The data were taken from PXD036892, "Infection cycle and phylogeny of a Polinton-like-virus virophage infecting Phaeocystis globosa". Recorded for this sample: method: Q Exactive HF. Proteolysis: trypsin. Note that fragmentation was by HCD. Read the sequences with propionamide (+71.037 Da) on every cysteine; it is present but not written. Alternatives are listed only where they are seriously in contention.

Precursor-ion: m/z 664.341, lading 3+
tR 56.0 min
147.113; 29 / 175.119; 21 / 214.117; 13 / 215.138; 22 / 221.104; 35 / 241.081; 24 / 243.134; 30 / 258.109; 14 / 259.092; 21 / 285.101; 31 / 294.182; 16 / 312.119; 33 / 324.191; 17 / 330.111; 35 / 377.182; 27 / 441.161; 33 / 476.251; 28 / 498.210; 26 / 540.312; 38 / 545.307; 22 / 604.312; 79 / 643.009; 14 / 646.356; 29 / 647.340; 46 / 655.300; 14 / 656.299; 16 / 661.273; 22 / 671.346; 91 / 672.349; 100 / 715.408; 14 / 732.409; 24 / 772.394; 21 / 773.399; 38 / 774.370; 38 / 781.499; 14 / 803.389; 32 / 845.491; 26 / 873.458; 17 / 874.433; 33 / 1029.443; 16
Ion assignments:
147.113,y1
221.104,b2-CH4SO
285.101,b2
377.182,internal-NVY
498.210,b4
540.312,y5-CH4SO
604.312,y5
643.009,precursor-CH4SO+++
661.273,b5
732.409,y6
774.370,b6
845.491,y7
1029.443,b9-H2O
Top candidate: M(+15.99)HNVYLEGSVLKPNM(+15.99)VK
Estimated confidence: 98%
Modified residues: oxidation on M1 and oxidation on M15
Molecular formula: C87H143N23O26S2
Explained intensity: 34%
Protein match: fructose-bisphosphate aldolase (PANT1444_LOCUS10603, A0A7S0EM56)
Observed mass: 1990.001 Da